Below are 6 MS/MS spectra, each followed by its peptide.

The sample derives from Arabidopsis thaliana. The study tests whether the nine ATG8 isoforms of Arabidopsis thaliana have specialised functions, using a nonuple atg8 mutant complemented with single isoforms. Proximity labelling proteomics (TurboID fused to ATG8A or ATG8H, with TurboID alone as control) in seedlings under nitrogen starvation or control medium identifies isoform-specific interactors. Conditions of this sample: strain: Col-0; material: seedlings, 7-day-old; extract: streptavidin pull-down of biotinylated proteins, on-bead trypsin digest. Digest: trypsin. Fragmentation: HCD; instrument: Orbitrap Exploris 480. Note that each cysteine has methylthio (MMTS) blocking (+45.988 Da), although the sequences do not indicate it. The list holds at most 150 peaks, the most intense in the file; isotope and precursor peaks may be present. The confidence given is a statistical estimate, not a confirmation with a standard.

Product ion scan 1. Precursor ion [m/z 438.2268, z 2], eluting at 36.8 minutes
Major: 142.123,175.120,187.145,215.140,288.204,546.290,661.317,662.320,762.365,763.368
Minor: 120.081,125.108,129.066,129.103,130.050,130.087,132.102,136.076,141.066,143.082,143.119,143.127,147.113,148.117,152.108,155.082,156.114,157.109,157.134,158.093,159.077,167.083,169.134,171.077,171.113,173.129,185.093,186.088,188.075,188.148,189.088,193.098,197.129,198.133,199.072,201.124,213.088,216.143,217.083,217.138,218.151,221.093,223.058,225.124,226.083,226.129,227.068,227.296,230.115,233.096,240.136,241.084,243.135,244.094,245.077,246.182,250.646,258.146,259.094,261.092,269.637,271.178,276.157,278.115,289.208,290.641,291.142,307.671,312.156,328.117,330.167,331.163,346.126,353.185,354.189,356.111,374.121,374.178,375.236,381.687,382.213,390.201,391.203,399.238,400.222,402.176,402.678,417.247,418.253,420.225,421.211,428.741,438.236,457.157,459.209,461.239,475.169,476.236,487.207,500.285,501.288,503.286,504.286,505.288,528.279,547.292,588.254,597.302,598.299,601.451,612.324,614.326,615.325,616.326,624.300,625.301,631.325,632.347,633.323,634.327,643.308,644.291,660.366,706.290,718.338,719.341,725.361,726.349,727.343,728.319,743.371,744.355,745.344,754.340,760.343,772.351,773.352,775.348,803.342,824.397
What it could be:
1) ITDEELR (confidence 98%)
Modifications: none; Error: -0.6 ppm; Intensity explained: 74%
Explained peaks:
- y1-H2O, 157.11
- y1-NH3, 158.09
- y1, 175.12
- a2, 187.15
- a2 13C, 188.15
- TD-CO internal, 189.09
- b2-H2O, 197.13
- b2-H2O 13C, 198.13
- TD-H2O internal, 199.07
- b2, 215.14
- b2 13C, 216.14
- TD internal, 217.08
- EL-H2O internal, 225.12
- EL-H2O internal 13C, 226.13
- DE-H2O internal, 227.07
- EE-H2O internal, 241.08
- EL internal, 243.14
- DE internal, 245.08
- EE internal, 259.09
- y2-NH3, 271.18
- y2, 288.20
- y2 13C, 289.21
- b3-H2O, 312.16
- TDE-H2O internal, 328.12
- b3, 330.17
- y5(2+), 331.16
- TDE internal, 346.13
- DEE-H2O internal, 356.11
- DEE internal, 374.12
- y6(2+), 381.69
- y3-H2O, 399.24
- y3-NH3, 400.22
- y3, 417.25
- y3 13C, 418.25
- b4, 459.21
- TDEE internal, 475.17
- DEEL internal, 487.21
- y4-H2O, 528.28
- y4, 546.29
- y4 13C, 547.29
- b5, 588.25
- y5-H2O, 643.31
- y5-NH3, 644.29
- y5, 661.32
- y5 13C, 662.32
- y6-H2O, 744.36
- y6-NH3, 745.34
- y6, 762.37
- y6 13C, 763.37

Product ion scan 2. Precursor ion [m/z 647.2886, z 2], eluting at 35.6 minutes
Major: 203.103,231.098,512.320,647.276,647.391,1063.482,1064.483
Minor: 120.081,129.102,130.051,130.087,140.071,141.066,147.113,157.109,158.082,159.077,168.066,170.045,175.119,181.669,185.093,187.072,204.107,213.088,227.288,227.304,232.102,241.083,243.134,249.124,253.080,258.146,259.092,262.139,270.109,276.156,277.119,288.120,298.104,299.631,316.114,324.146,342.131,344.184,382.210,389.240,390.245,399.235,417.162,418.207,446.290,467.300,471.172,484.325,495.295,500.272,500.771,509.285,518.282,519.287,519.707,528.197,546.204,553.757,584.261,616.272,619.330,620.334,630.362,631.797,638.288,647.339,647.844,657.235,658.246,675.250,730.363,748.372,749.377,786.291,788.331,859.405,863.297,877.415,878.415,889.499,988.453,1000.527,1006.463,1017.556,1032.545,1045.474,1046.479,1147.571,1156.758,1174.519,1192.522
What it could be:
1) TEGEEETEIEK (confidence 99%)
Modifications: none; Error: +0.5 ppm; Intensity explained: 46%
Explained peaks:
- y1-H2O, 129.10
- y1-NH3, 130.09
- y1, 147.11
- EG-CO internal, 159.08
- EG internal, 187.07
- a2, 203.10
- a2 13C, 204.11
- b2-H2O, 213.09
- b2, 231.10
- b2 13C, 232.10
- EE-H2O internal, 241.08
- EI internal, 243.13
- y2-H2O, 258.15
- EE internal, 259.09
- b3-H2O, 270.11
- y2, 276.16
- b3, 288.12
- EGE-H2O internal, 298.10
- EGE internal, 316.11
- TEI internal, 344.18
- y3, 389.24
- y3 13C, 390.25
- b4, 417.16
- y4-H2O, 500.27
- y4, 518.28
- y4 13C, 519.29
- b5-H2O, 528.20
- b5, 546.20
- y5, 619.33
- y5 13C, 620.33
- prec-H2O(2+), 638.29
- b6-H2O, 657.24
- b6, 675.25
- y6-H2O, 730.36
- y6, 748.37
- y6 13C, 749.38
- y7-H2O, 859.41
- y7, 877.42
- y7 13C, 878.42
- y8-H2O, 988.45
- y8, 1006.46
- y9-H2O, 1045.47
- y9-H2O 13C, 1046.48
- y9, 1063.48
- y9 13C, 1064.48
- y10-H2O, 1174.52
- y10, 1192.52

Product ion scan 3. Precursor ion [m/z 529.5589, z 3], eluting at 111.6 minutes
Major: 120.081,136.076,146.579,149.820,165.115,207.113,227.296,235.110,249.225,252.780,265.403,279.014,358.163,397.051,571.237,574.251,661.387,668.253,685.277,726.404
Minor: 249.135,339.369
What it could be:
1) AYLEDFYNFCQK (confidence 90%)
Modifications: only the fixed ones; Error: -2.1 ppm; Intensity explained: 46%; Taxon: Arabidopsis thaliana
Explained peaks:
- imm. F, 120.08
- imm. Y, 136.08
- a2, 207.11
- b2, 235.11
- LED internal, 358.16
- y4, 571.24
- b5-H2O, 574.25
- y5-NH3, 668.25
- y5, 685.28

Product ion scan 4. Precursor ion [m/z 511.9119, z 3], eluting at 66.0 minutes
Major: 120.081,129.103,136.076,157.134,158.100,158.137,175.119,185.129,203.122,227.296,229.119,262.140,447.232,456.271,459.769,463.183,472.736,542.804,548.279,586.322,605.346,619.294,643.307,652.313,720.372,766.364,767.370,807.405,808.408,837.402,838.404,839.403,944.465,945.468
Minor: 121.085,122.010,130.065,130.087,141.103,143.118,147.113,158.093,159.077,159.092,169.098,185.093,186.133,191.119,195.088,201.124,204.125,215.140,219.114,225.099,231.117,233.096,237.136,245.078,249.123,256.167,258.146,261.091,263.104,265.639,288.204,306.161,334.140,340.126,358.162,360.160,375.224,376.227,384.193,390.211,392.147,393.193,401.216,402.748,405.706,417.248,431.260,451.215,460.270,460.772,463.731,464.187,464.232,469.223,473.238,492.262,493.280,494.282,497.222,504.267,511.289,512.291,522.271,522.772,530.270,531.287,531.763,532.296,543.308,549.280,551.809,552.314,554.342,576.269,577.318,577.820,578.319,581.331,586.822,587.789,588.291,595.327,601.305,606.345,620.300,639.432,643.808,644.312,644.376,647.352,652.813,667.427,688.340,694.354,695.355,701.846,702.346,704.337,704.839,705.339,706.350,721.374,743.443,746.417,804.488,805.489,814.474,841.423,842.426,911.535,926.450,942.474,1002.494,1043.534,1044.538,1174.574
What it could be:
1) MVEMVHSDLVSMR (confidence 99%)
Modifications: none; Error: -0.7 ppm; Intensity explained: 32%; Taxon: Arabidopsis thaliana
Explained peaks:
- y1-NH3, 158.09
- y1, 175.12
- a2, 203.12
- a2 13C, 204.13
- b2, 231.12
- y2, 306.16
- HSD internal, 340.13
- b3, 360.16
- y3, 393.19
- y8-H2O(2+), 463.73
- y8-H2O(2+) 13C, 464.23
- y8(2+), 472.74
- y8(2+) 13C, 473.24
- y4, 492.26
- EMVH internal, 497.22
- y9(2+), 522.27
- y9(2+) 13C, 522.77
- y10(2+), 587.79
- y10(2+) 13C, 588.29
- y5, 605.35
- y5 13C, 606.35
- y11-H2O(2+), 643.31
- y11-H2O(2+) 13C, 643.81
- y11-H2O(2+) 13C2, 644.31
- y11(2+), 652.31
- y11(2+) 13C, 652.81
- y12(2+), 701.85
- y12(2+) 13C, 702.35
- y6, 720.37
- y6 13C, 721.37
- prec(2+), 767.37
- y7, 807.41
- y7 13C, 808.41
- y8-H2O, 926.45
- y8, 944.47
- y8 13C, 945.47
- y9, 1043.53
- y9 13C, 1044.54
- y10, 1174.57

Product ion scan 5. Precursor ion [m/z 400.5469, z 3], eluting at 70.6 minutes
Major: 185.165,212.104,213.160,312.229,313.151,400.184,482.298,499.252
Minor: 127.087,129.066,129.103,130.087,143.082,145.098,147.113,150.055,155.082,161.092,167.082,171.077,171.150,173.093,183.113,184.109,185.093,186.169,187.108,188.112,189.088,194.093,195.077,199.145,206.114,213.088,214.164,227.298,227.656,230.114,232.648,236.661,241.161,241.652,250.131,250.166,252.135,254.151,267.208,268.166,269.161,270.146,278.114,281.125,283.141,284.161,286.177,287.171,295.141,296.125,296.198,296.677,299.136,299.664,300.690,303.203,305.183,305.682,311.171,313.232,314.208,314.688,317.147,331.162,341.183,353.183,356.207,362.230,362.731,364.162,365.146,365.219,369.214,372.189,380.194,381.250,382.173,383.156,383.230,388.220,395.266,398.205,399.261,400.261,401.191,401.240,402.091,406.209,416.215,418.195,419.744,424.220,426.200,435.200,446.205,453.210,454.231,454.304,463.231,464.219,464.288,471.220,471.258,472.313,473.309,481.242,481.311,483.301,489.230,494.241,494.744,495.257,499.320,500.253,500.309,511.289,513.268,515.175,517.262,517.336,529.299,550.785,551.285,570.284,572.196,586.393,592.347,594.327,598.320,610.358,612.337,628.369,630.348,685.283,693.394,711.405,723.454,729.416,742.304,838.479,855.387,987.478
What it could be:
1) VICDHLGLGVK (confidence 99%)
Modifications: only the fixed ones; Error: -1.1 ppm; Intensity explained: 36%; Taxon: Arabidopsis thaliana
Explained peaks:
- y1-H2O, 129.10
- y1-NH3, 130.09
- y1, 147.11
- a2, 185.17
- a2 13C, 186.17
- b2, 213.16
- b2 13C, 214.16
- y3-NH3, 286.18
- y3, 303.20
- y7(2+), 362.23
- y7(2+) 13C, 362.73
- CDH internal, 402.09
- y8(2+), 419.74
- y5, 473.31
- y9(2+), 494.24
- y9(2+) 13C, 494.74
- ICDH internal, 515.18
- y10(2+), 550.79
- y10(2+) 13C, 551.29
- y6, 586.39
- y7, 723.45
- y8, 838.48
- y9, 987.48

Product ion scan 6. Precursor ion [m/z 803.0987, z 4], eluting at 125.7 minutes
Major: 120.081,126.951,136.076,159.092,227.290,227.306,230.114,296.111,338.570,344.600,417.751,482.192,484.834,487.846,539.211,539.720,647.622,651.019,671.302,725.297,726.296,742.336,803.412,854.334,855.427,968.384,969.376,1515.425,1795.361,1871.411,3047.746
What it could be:
1) DPTQQTAIDNFMVHELDGTQNEWGWCK (confidence 90%)
Modifications: only the fixed ones; Error: -1.0 ppm; Intensity explained: 50%
Explained peaks:
- imm. F, 120.08
- imm. W, 159.09
- TQ internal, 230.11
- y2, 296.11
- y3, 482.19
- y4, 539.21
- y8-H2O(2+), 539.72
- b6, 671.30
- y5, 725.30
- y5 13C, 726.30
- b7, 742.34
- y6, 854.33
- b8, 855.43
- y7, 968.38